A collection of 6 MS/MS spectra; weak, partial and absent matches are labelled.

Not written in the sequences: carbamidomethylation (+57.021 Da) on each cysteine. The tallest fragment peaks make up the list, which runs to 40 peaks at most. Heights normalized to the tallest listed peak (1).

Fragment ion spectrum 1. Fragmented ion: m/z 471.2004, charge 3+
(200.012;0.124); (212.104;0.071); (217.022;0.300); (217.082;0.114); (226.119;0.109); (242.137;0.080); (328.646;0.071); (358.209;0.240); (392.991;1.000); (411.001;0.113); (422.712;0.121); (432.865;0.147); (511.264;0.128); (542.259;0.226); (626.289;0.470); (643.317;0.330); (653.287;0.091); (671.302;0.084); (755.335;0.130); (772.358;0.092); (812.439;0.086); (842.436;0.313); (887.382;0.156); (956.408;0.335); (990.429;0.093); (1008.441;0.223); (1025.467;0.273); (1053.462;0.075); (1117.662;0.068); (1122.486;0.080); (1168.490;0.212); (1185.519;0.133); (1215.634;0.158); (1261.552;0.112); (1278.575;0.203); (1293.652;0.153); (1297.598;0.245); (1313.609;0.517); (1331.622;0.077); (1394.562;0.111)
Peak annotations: 358.209: y(3) +PNK; 643.317: b(5); 772.358: b(6) +E; 887.382: b(7) +D; 542.259: y(5)-98; 671.302: y(6)-98; 1185.519: y(10)-98; 511.264: b(4)-17; 626.289: b(5)-17; 755.335: b(6)-17; 956.408: b(8)-98; 1053.462: b(9)-98
Sequence: KRNEDEDS[Phospho]PNK, 0.99
Calculated mass: 1410.5777 Da | Explained intensity: 31% | Taxon: Homo sapiens

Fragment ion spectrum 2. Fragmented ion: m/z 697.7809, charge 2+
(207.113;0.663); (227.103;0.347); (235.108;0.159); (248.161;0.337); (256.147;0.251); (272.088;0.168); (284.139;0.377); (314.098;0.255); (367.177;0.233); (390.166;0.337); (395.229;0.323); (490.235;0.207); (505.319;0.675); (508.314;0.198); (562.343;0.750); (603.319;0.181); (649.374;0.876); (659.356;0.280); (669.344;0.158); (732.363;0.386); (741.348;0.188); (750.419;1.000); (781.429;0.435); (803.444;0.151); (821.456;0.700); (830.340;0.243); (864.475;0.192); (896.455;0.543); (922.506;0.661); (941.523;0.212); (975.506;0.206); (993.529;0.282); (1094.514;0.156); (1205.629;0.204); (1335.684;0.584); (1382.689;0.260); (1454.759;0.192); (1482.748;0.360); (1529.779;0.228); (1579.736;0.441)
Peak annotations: 248.161: y(2) +TK; 395.229: y(3) +F; 508.314: y(4) +L; 781.429: y(6) +IC; 896.455: y(7) +D; 1094.514: y(9)-98; 272.088: b(3)-98
Sequence: SDS[Phospho]EDICLFTK, 0.70; alternatively S[Phospho]DSEDICLFTK, 0.30
Taxon: Homo sapiens

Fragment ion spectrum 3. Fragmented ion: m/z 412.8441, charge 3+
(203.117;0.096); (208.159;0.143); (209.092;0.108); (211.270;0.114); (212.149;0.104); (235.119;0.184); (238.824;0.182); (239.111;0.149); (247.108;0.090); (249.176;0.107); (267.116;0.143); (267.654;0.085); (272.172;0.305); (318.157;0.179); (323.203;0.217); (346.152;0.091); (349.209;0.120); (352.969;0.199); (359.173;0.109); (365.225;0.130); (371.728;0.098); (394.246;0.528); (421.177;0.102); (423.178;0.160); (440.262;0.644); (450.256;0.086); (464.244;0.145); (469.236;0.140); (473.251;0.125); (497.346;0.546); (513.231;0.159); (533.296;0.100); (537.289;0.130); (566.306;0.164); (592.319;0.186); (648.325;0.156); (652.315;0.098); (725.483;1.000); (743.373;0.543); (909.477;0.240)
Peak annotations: 272.172: y(2) +PR; 440.262: y(4) +PA; 513.231: y(9)-98^2+
Sequence: IT[Phospho]PHTS[Phospho]PAPR, 0.45; alternatively ITPHT[Phospho]S[Phospho]PAPR, 0.35; alternatively IT[Phospho]PHT[Phospho]SPAPR, 0.05
Taxon: Homo sapiens

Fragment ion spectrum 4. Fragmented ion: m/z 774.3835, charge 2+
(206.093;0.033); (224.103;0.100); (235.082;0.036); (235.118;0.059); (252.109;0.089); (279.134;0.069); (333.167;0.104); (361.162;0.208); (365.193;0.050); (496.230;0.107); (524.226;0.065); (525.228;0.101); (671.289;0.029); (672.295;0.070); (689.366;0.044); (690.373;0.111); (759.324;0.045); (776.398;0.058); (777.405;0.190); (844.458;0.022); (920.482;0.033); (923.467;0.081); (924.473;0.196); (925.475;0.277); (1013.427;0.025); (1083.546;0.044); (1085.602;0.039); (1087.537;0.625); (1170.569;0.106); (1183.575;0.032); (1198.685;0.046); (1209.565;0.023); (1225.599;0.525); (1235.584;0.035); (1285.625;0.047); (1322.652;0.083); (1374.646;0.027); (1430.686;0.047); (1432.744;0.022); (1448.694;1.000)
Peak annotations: 1183.575: y(10); 252.109: b(2) +NH; 365.193: b(3) +L; 844.458: y(8)-98; 1085.602: y(10)-98; 1198.685: y(11)-98; 235.082: b(2)-17; 920.482: b(8)-17
Sequence: NHLLQFALES[Phospho]PAK, 0.90
Calculated mass: 1546.7545 Da | Explained intensity: 7% | Taxon: Homo sapiens

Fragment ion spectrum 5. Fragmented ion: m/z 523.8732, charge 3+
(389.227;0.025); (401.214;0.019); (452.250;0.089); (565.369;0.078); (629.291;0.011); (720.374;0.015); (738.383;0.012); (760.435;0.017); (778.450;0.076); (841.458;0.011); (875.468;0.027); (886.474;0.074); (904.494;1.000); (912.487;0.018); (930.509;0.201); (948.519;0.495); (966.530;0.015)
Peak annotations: 401.214: y(3) +PER; 629.291: b(5)
Sequence: EREVDEDS[Phospho]EPER, 0.60; alternatively another sequence or form, 0.40

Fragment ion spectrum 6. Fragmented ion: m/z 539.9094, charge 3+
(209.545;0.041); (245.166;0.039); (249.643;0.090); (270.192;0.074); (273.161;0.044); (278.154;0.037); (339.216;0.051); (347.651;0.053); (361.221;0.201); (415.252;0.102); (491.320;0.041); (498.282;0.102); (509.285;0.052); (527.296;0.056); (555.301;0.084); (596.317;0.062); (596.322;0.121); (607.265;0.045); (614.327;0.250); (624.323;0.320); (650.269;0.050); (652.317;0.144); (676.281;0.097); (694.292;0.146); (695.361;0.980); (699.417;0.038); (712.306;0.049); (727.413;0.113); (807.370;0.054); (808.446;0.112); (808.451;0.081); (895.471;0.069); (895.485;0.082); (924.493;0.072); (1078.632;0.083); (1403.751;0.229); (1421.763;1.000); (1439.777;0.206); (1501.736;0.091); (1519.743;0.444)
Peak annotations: 361.221: y(3) +SVR; 498.282: y(4) +H; 249.643: y(4)^2+; 555.301: y(5) +G; 278.154: y(5)^2+; 270.192: b(2) +RL; 712.306: b(6); 624.323: y(6)-98; 695.361: y(7)-98; 808.446: y(8)-98; 895.471: y(9)-98; 339.216: b(3)-98; 527.296: b(5)-98; 607.265: b(5)-18; 614.327: b(6)-98; 694.292: b(6)-18; 347.651: b(6)-18^2+; 727.413: b(7)-98; 807.370: b(7)-18
Sequence: RLS[Phospho]STSLAS[Phospho]GHSVR, 0.75; alternatively RLSS[Phospho]TSLAS[Phospho]GHSVR, 0.15
Taxon: Homo sapiens

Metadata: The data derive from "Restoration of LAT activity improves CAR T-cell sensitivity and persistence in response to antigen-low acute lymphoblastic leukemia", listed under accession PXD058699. The origin of the sample is Homo sapiens. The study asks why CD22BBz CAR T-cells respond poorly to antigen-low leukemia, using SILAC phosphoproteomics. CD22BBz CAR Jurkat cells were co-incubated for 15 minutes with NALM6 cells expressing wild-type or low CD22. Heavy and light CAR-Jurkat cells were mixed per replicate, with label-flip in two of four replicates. Digestion protease: trypsin. Measured on Q Exactive HF-X. The peak lists were processed by MaxQuant, which moves fragments of known charge to their 1+ m/z.